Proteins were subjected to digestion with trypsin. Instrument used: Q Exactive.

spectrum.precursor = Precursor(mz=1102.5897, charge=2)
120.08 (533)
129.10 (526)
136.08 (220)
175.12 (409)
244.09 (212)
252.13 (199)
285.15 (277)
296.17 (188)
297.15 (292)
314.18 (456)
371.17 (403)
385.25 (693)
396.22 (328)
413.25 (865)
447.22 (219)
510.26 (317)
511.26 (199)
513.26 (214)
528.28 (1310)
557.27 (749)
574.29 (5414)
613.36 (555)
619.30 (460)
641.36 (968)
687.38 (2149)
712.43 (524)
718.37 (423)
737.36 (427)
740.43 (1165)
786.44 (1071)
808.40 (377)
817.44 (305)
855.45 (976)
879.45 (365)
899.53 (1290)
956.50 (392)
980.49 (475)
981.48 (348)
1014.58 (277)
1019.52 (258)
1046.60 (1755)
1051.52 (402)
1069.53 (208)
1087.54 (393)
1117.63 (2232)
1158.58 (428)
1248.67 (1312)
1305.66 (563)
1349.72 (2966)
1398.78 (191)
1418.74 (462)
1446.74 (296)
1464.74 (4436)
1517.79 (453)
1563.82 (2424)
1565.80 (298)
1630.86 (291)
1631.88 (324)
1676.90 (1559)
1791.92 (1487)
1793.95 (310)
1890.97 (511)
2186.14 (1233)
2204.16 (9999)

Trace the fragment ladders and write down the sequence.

The neutral mass of the precursor (m/z 1102.5897, 2+) is 2203.165 Da.

y series from the C-terminal end, starting value H2O + H+ (19.018):
y1 175.12: +156.10 = R
y(n) 574.29: +399.17 = unidentified residues
y(n) 687.38: +113.09 = L/I
y(n) 786.44: +99.06 = V
y(n) 899.53: +113.09 = L/I
y(n) 1046.60: +147.07 = F
y(n) 1117.63: +71.03 = A
y(n) 1248.67: +131.04 = M
y(n) 1349.72: +101.05 = T
y(n) 1464.74: +115.02 = D
y(n) 1563.82: +99.08 = V
y(n) 1676.90: +113.08 = L/I
y(n) 1791.92: +115.02 = D
From the end of the y ladder to the whole peptide (MH+): 412.25 = unidentified residues

b series, read from the N-terminus, starting from a proton (1.007):
b(n) 314.18: +313.17 = unidentified residues
b(n) 413.25: +99.07 = V
b(n) 528.28: +115.03 = D
b(n) 641.36: +113.08 = L/I
b(n) 740.43: +99.07 = V
b(n) 855.45: +115.02 = D
b(n) 956.50: +101.05 = T
b(n) 1087.54: +131.04 = M
b(n) 1158.58: +71.04 = A
b(n) 1305.66: +147.08 = F
b(n) 1418.74: +113.08 = L/I
b(n) 1517.79: +99.05 = V

From these steps alone: <gap 313.17>VDLVDTMAFLVL<gap 399.17>R. I and L are not distinguished.

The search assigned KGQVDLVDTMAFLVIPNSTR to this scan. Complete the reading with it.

The gap of 313.17 is KGQ, calculated 313.175.
The gap of 399.17 is PNST, calculated 399.175.
Its calculated mass is 2203.167 Da, and the precursor gives 2203.165.

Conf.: almost certain, 99%
Identified fragments: 120.08 -> immonium F; 175.12 -> y(1)+; 285.15 -> int GQV; 296.17 -> b(3)-H2O+; 297.15 -> b(3)-NH3+; 314.18 -> b(3)+; 385.25 -> a(4)+; 396.22 -> b(4)-NH3+; 413.25 -> b(4)+; 510.26 -> b(5)-H2O+; 528.28 -> b(5)+; 557.27 -> y(5)-NH3+; 574.29 -> y(5)+; 613.36 -> a(6)+; 641.36 -> b(6)+; 687.38 -> y(6)+; 712.43 -> a(7)+; 740.43 -> b(7)+; 786.44 -> y(7)+; 855.45 -> b(8)+; 899.53 -> y(8)+; 956.50 -> b(9)+; 1046.60 -> y(9)+; 1069.53 -> b(10)-H2O+; 1087.54 -> b(10)+; 1117.63 -> y(10)+; 1158.58 -> b(11)+; 1248.67 -> y(11)+; 1305.66 -> b(12)+; 1349.72 -> y(12)+; 1418.74 -> b(13)+; 1446.74 -> y(13)-H2O+; 1464.74 -> y(13)+; 1517.79 -> b(14)+; 1563.82 -> y(14)+; 1676.90 -> y(15)+; 1791.92 -> y(16)+; 2204.16 -> prec+